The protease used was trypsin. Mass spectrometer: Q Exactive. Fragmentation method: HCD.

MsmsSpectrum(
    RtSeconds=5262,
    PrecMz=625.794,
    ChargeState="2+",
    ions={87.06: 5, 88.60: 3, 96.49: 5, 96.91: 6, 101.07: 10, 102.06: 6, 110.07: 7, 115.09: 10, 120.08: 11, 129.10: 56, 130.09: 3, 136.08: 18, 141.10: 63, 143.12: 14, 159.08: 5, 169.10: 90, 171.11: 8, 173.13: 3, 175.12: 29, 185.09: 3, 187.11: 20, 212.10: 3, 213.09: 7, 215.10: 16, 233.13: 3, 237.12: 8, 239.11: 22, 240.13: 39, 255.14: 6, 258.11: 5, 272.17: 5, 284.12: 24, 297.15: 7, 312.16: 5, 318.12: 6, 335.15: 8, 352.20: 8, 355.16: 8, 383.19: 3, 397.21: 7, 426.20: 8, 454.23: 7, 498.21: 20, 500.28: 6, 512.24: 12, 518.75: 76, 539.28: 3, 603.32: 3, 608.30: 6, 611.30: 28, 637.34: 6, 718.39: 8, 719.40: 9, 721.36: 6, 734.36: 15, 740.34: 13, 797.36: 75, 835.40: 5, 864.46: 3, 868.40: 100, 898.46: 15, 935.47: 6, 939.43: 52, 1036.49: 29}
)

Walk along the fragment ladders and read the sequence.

The 2+ precursor at m/z 625.794 corresponds to a neutral mass of 1249.573 Da.

y ladder, read from the C-terminal end, beginning with water plus a proton (19.018):
y1 175.12: +156.10 = R
y2 335.15: +160.03 = C(+57.02)
y3 498.21: +163.06 = Y
y4 611.30: +113.09 = L/I
y5 740.34: +129.04 = E
y6 797.36: +57.02 = G
y7 868.40: +71.04 = A
y8 939.43: +71.03 = A
y9 1036.49: +97.06 = P
Remainder from the last y ion to MH+: 214.09 = maybe D + V; order not shown

b fragments, read from the N-terminus, starting with one proton (1.007):
b2 215.10: +214.09 = maybe D + V; order not shown
b3 312.16: +97.06 = P
b4 383.19: +71.03 = A
b5 454.23: +71.04 = A

From these steps alone: <gap 214.09>PAAGELYC(cam)R. Leu and Ile weigh the same, so both are written L.

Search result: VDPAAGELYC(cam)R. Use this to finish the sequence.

VD accounts for the 214.09 gap (calc. 214.095).
Whole peptide: calculated 1249.576 Da, measured 1249.573.

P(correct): 99%
Assignments:
| m/z | ion |
|---|---|
| 102.06 | imm(E) |
| 136.08 | imm(Y) |
| 141.10 | int. PA-28 |
| 169.10 | int. PA |
| 175.12 | y(1) |
| 185.09 | int. DP-28 |
| 187.11 | a(2) |
| 213.09 | int. DP |
| 215.10 | b(2) |
| 240.13 | int. PAA |
| 258.11 | int. AGE |
| 284.12 | int. DPA |
| 297.15 | int. PAAG |
| 312.16 | b(3) |
| 318.12 | y(2)-17 |
| 335.15 | y(2) |
| 355.16 | int. DPAA |
| 383.19 | b(4) |
| 426.20 | int. PAAGE |
| 454.23 | b(5) |
| 498.21 | y(3) |
| 518.75 | y(9)^2 |
| 539.28 | int. PAAGEL |
| 611.30 | y(4) |
| 740.34 | y(5) |
| 797.36 | y(6) |
| 868.40 | y(7) |
| 939.43 | y(8) |
| 1036.49 | y(9) |